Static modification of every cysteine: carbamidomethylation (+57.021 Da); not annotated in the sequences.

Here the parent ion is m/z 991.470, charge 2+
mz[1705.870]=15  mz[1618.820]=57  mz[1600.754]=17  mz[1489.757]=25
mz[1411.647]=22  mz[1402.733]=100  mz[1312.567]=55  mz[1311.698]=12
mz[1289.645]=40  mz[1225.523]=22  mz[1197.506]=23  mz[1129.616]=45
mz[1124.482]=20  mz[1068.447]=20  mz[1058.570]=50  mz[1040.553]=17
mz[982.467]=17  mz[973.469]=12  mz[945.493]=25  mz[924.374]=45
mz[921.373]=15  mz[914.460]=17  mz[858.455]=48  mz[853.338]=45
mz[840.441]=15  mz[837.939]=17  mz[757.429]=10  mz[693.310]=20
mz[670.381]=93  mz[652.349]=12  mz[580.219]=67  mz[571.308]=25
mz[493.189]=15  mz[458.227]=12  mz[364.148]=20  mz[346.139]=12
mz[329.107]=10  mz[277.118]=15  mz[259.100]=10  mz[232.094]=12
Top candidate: KAEELVSTSLACLSESGSN
Confidence: 0.99
Elemental formula: C80H136N22O34S; Calculated monoisotopic mass: 1980.9310 Da; Explained intensity: 84%; Cleavages seen: 13 of 18; Precursor neutral mass: 1980.925 Da; Peptide ends: one end was not made by the enzyme; Order taken from the database: K1-E4, G17-N19
Fragment annotation: 277.118 is y3, 364.148 is y4, 493.189 is y5, 580.219 is y6, 693.310 is y7, 853.338 is y8, 924.374 is y9, 1124.482 is y11, 1225.523 is y12, 1312.567 is y13, 1411.647 is y14, 458.227 is b4, 571.308 is b5, 670.381 is b6, 858.455 is b8, 945.493 is b9, 1058.570 is b10, 1129.616 is b11, 1289.645 is b12, 1402.733 is b13, 1489.757 is b14, 1618.820 is b15, 259.100 is y3-H2O, 346.139 is y4-H2O, 840.441 is b8-H2O, 1040.553 is b10-H2O, 982.467 is prec-H2O^2, 232.094 is internal SGS

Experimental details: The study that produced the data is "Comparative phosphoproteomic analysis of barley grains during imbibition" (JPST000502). The sample: organism: Hordeum vulgare; strain: Golden Promise; material: embryo; extract: phosphopeptide enrichment (HAMMOC, titania). Cleavage enzyme: trypsin. Measured on TripleTOF 5600.